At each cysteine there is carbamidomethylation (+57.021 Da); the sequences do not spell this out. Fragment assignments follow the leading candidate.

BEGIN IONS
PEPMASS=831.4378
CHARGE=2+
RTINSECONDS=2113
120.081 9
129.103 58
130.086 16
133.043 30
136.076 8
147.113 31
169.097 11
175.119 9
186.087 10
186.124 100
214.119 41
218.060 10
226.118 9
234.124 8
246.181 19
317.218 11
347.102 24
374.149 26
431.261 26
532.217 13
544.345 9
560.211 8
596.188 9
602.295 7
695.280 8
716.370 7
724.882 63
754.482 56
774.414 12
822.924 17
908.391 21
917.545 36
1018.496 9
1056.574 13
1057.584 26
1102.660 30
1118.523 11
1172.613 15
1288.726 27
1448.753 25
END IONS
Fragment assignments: 129.103: y1-18; 130.086: y1-17; 133.043: imm. C(cam); 136.076: imm. Y; 147.113: y1; 186.087: internal NA; 186.124: a2; 214.119: b2; 218.060: internal CG; 246.181: y2; 317.218: y3; 347.102: internal CGE; 374.149: b3; 431.261: y4; 532.217: a5; 544.345: y5; 560.211: b5; 716.370: y13-17^2; 724.882: y13^2; 754.482: y7; 774.414: y14^2; 822.924: p-17^2; 908.391: b8; 917.545: y8; 1102.660: y10; 1118.523: b10; 1288.726: y12; 1448.753: y13
Assignment: NVCGEGKYPLINAVK
Certainty: almost certain
Calculated mass: 1660.8607 Da | Error: +0.2 ppm | Matched intensity: 85% | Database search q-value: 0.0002 | Protein match: Acidic mammalian chitinase-like (LOC116288316, A0A6P8HE76) | Protein positions: 365-379 | Observed mass: 1660.861 Da | Order taken from the database: G4-E5, G6-K7, P9-L10

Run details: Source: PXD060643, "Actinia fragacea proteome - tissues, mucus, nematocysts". Species sampled: Actinia fragacea. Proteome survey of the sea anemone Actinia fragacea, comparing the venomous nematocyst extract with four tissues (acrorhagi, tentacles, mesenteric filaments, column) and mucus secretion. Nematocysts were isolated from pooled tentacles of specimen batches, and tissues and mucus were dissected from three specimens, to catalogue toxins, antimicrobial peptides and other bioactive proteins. The sample: extract: SDT buffer protein extract, trypsin digest. Peptides were produced with trypsin as the protease. The measurements used Q Exactive HF as the mass spectrometer and HCD for fragmentation.